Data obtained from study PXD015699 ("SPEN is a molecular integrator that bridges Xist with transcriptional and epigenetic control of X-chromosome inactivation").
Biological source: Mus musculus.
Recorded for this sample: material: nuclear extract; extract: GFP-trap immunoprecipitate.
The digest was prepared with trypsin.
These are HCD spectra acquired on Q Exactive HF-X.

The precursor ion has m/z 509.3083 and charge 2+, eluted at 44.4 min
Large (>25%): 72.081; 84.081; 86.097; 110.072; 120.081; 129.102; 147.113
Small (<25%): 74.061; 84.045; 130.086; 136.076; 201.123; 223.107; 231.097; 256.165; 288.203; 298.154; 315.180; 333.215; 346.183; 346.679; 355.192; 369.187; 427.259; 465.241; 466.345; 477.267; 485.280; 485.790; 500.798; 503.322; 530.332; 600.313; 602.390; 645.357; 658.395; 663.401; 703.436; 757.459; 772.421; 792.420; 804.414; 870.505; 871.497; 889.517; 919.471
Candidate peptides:
  KWTVGLSVK [99%]
PTMs: none
Share of listed intensity explained: 66%
Cleavages seen: 7 of 8
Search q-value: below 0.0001
Residues whose order the peaks leave open: G5-L6
Assignments:
| m/z | ion |
|---|---|
| 147.113 | y_1 |
| 333.215 | y_3 |
| 503.322 | y_5 |
| 602.390 | y_6 |
| 703.436 | y_7 |
| 889.517 | y_8 |
| 315.180 | b_2 |
| 772.421 | b_7 |
| 871.497 | b_8 |
| 129.102 | y_1-H2O |
| 130.086 | y_1-NH3 |
| 298.154 | b_2-NH3 |
| 500.798 | precursor-NH3++ |
| 72.081 | imm(V) |
| 74.061 | imm(T) |
| 84.081 | imm(K-NH3) |
| 86.097 | imm(L/I) |